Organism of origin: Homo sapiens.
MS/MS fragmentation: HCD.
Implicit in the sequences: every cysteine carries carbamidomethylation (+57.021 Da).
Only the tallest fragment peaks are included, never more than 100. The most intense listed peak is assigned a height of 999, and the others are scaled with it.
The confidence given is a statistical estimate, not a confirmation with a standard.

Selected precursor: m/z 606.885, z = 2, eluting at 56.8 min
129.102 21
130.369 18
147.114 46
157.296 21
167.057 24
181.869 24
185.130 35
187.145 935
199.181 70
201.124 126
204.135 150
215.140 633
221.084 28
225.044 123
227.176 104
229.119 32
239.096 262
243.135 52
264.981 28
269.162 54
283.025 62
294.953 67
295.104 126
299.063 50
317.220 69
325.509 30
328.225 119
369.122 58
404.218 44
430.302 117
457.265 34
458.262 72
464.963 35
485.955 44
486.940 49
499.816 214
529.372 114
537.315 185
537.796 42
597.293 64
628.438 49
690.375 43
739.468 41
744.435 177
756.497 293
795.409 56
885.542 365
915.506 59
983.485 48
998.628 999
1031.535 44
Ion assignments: 129.102 y1-H2O, 147.114 y1, 187.145 a2, 199.181 int IL-CO, 204.135 y2, 215.140 b2, 227.176 int IL, 243.135 int LE, 317.220 y3, 328.225 b3, 430.302 y4, 457.265 b4, 499.816 y9^2, 529.372 y5, 628.438 y6, 739.468 y7-NH3, 756.497 y7, 885.542 y8, 998.628 y9
Best hit: TILEQVVILGK 0.99
Mods: none
Calculated monoisotopic mass: 1211.7489 Da
From protein: Glutamate receptor 3 (GRIA3, P42263)
Residues: 228-238
Measured neutral mass: 1211.755 Da